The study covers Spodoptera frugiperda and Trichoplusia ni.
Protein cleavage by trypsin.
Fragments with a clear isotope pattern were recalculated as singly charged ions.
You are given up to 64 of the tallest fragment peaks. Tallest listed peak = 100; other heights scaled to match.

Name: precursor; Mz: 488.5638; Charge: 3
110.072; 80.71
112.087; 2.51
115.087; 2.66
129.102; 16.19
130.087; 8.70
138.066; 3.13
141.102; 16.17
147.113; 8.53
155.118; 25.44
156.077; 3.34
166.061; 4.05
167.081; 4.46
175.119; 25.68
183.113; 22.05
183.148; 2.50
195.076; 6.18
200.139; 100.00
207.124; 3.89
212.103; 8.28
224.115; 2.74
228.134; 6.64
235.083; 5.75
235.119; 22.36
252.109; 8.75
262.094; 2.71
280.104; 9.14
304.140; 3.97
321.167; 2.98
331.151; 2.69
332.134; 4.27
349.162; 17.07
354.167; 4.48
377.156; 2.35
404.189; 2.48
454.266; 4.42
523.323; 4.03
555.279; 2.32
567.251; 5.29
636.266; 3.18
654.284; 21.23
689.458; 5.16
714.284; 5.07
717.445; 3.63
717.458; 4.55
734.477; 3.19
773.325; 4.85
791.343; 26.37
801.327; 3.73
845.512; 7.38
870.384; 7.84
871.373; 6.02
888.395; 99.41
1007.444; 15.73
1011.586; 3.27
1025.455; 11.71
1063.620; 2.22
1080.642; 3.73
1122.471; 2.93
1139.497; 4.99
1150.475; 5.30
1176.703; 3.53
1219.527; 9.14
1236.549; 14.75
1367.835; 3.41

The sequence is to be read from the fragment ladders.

A neutral mass of 1462.670 Da follows from the precursor at m/z 488.5638 with charge 3+.

For the y series, read from the C-terminus and start from water plus a proton (19.018):
y1 175.119: +156.101 = R
y3 404.189: +229.070 = possibly D + N (order not shown)
y4 567.251: +163.062 = Y
y5 654.284: +87.033 = S
y6 791.343: +137.059 = H
y7 888.395: +97.052 = P
y8 1025.455: +137.060 = H
y9 1139.497: +114.042 = N
y10 1236.549: +97.052 = P
From the end of the y ladder to the whole peptide (MH+): 227.13 = possibly A + R, or L/I + N, or Q + V (order not shown)

The steps fix <227.13>PNHPHSY<229.070>R, where a mass stands for residues that they leave open.

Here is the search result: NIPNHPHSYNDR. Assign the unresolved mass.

227.13: NI, 227.127 by calculation
229.070: ND, 229.070 by calculation
Total: 1462.670 Da calculated, 1462.670 Da from the precursor.

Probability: 99%
Fragment assignments: 110.07 -> imm(H); 112.09 -> imm(R-NH3); 175.12 -> y1; 200.14 -> a2; 207.12 -> int HP-CO; 212.10 -> int PN; 224.12 -> int NH-CO; 228.13 -> b2; 235.12 -> int HP; 252.11 -> int NH; 349.16 -> int PNH; 404.19 -> y3; 567.25 -> y4; 654.28 -> y5; 714.28 -> int PHSYND; 773.33 -> y6-H2O; 791.34 -> y6; 870.38 -> y7-H2O; 871.37 -> y7-NH3; 888.40 -> y7; 1007.44 -> y8-H2O; 1025.46 -> y8; 1122.47 -> y9-NH3; 1139.50 -> y9; 1219.53 -> y10-NH3; 1236.55 -> y10